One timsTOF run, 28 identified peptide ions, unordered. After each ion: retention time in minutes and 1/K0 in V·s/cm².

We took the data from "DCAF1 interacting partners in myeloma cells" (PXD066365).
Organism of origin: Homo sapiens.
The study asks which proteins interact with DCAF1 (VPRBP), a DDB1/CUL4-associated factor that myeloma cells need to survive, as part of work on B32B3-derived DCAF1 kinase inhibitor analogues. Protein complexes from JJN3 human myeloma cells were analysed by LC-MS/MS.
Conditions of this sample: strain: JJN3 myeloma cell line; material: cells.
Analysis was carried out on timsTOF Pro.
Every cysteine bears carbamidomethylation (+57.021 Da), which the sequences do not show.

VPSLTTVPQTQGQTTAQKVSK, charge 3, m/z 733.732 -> 1/K0 0.953, RT 53.3 min
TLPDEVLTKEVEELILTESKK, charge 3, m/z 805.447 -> 1/K0 1.011, RT 107.6 min
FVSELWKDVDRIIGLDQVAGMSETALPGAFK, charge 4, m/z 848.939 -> 1/K0 1.053, RT 114.3 min
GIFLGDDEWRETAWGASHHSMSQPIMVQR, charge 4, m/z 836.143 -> 1/K0 0.980, RT 90.1 min
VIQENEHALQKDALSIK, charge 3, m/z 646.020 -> 1/K0 0.886, RT 57.2 min
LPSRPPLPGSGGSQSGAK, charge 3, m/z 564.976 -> 1/K0 0.827, RT 45.5 min
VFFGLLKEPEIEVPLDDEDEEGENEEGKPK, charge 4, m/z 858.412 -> 1/K0 0.988, RT 99.1 min
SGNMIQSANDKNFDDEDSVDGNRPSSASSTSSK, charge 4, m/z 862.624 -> 1/K0 0.904, RT 51.9 min
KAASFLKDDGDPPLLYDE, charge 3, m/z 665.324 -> 1/K0 0.826, RT 82.8 min
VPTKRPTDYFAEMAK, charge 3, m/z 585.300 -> 1/K0 0.830, RT 60.9 min
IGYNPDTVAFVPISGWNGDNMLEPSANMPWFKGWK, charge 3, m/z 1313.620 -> 1/K0 1.157, RT 112.8 min
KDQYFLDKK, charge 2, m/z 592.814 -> 1/K0 0.883, RT 31.7 min
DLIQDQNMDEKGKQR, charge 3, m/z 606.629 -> 1/K0 0.838, RT 37.5 min
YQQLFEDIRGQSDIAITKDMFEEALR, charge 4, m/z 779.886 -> 1/K0 0.926, RT 103.8 min
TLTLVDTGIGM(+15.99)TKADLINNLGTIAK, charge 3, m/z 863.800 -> 1/K0 1.069, RT 99.6 min
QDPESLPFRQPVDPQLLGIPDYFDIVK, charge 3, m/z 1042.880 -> 1/K0 1.036, RT 111.1 min
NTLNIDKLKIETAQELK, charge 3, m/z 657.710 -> 1/K0 0.924, RT 73.4 min
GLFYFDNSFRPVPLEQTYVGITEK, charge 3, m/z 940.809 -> 1/K0 1.027, RT 105.7 min
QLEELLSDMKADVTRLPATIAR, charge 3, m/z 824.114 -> 1/K0 0.997, RT 102.5 min
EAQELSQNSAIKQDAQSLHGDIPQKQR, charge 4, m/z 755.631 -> 1/K0 0.963, RT 55.9 min
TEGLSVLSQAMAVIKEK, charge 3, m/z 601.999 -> 1/K0 0.878, RT 98.4 min
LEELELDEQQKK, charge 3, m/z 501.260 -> 1/K0 0.787, RT 47.8 min
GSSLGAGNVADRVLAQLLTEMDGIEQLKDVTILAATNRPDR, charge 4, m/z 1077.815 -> 1/K0 1.242, RT 118.0 min
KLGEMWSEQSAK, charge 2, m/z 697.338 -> 1/K0 0.954, RT 45.9 min
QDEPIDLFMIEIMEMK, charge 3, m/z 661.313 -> 1/K0 0.925, RT 117.9 min
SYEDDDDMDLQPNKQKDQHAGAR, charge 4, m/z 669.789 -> 1/K0 0.839, RT 39.9 min
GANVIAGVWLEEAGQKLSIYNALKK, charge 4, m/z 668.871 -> 1/K0 0.927, RT 103.5 min
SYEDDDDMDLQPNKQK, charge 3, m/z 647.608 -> 1/K0 0.854, RT 47.2 min